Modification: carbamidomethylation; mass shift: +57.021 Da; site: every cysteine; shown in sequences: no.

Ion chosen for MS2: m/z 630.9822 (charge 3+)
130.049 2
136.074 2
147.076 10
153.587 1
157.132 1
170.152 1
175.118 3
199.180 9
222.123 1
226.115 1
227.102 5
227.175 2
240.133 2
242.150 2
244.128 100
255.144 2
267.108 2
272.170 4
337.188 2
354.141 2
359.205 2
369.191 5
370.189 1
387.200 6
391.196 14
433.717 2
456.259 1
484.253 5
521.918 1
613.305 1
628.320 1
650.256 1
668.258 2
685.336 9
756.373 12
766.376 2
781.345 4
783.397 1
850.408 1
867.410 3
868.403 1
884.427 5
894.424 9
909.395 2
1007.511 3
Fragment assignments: y1+ +R (175.118), y2+ +P (272.170), y5+ +NNQ (628.320), y6+ +G (685.336), y7+ +A (756.373), y8+ +Q (884.427), b2+ +II (227.175), b7+ (766.376), b8+ +Q (894.424), b9+ +I (1007.511), y2-NH3+ (255.144), y8-NH3+ (867.410), b16-NH3++ (850.408), a2+ (199.180), int(TDH) (354.141)
Putative peptide: IITDHEGQIQAGNNQPR, 99%
Calculated monoisotopic mass: 1889.9344 Da | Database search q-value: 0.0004 | From protein: histidine kinase (NITMOv2_1112, A0A0K2G9B4) | Organism: Nitrospira moscoviensis | Stretches of unproven order: T3-G7, N13-Q15

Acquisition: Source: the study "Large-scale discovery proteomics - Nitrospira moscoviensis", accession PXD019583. The analysed material came from Nitrospira moscoviensis. The sample: run type: fraction series; strain: M-1; genome: NZ_CP011801.1; material: cells; medium: NOB mineral salts medium with nitrite; setting: membrane bioreactor, steady state; extract: soluble protein fraction, high pH reversed-phase fractionated; fraction: high pH fraction 3. The digesting enzyme was trypsin. Spectrometer: Q Exactive.